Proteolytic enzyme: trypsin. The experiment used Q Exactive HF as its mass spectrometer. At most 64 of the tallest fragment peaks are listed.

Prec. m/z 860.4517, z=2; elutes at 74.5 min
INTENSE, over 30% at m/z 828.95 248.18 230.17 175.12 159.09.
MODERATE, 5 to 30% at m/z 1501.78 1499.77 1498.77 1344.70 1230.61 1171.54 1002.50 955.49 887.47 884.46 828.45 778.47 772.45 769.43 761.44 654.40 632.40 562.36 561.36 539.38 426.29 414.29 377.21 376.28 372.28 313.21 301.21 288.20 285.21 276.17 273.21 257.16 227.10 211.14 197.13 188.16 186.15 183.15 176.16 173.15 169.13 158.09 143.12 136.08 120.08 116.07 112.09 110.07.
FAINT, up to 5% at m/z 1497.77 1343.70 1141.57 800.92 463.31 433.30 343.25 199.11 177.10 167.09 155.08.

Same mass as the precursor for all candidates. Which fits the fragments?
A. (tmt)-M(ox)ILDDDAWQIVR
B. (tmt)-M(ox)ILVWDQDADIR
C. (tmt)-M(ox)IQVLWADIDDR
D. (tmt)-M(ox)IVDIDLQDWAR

Option A: (tmt)-M(ox)ILDDDAWQIVR. Matched b and y ions: 7 for A, 5 for B, 4 for C and 4 for D.

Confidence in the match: very high
Assignments: 175.12: y1; 772.45: y6; 887.47: y7; 1002.50: y8; 1230.61: y10; 1343.70: y11; 377.21: b1; 158.09: y1-NH3; 257.16: y2-NH3; 426.29: b2-CH4SO; 539.38: b3-CH4SO; 654.40: b4-CH4SO; 769.43: b5-CH4SO; 884.46: b6-CH4SO; 955.49: b7-CH4SO; 1141.57: b8-CH4SO; 828.45: parent-CH4SO++; 112.09: imm. R-NH3; 159.09: imm. W; 230.17: cleaved tag; 828.95: parent-CH4SO++ iso1; 1344.70: y11 iso1